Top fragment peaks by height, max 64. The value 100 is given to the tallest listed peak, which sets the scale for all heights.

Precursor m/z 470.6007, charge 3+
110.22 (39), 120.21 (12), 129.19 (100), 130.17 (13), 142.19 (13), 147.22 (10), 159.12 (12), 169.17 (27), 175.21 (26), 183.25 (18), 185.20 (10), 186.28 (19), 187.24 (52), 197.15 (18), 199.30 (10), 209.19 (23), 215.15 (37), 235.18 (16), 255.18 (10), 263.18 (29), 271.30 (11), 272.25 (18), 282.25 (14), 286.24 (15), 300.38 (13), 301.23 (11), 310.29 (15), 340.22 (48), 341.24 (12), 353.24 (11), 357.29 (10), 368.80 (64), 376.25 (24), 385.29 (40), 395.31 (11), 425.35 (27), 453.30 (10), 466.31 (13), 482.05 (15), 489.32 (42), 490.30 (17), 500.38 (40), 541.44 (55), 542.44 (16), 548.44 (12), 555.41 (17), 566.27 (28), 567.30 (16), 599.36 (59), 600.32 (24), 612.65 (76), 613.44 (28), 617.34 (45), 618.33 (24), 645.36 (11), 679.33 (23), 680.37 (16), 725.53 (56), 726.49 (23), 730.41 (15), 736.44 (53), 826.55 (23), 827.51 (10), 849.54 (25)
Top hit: GKDFIIHVDIPR (high, 99%)
PTMs: none; Calculated monoisotopic mass: 1408.7827 Da; Precursor mass error: -1.7 ppm; Share of listed intensity explained: 36%; Backbone bonds with an ion: 10 of 11; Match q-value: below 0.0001; Measured neutral mass: 1408.780 Da; Order taken from the database: G1-K2
Annotation: 110.22: imm H; 120.21: imm F; 169.17: b2-NH3; 175.21: y1; 255.18: y2-NH3; 272.25: y2; 300.38: y5++; 368.80: y6++; 385.29: y3; 425.35: y7++; 482.05: y8++; 500.38: y4; 555.41: y9++; 599.36: y5; 600.32: y5 iso1; 612.65: y10++; 736.44: y6; 849.54: y7

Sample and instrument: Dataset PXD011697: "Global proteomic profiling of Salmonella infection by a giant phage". The sample material stems from Salmonella phage SPN3US. Recorded for this sample: material: cells; medium: M9CA medium with glucose. The protease here was trypsin. What were the spectra measured on? Orbitrap Fusion Lumos. Expect fragment mass errors of up to 0.5 m/z.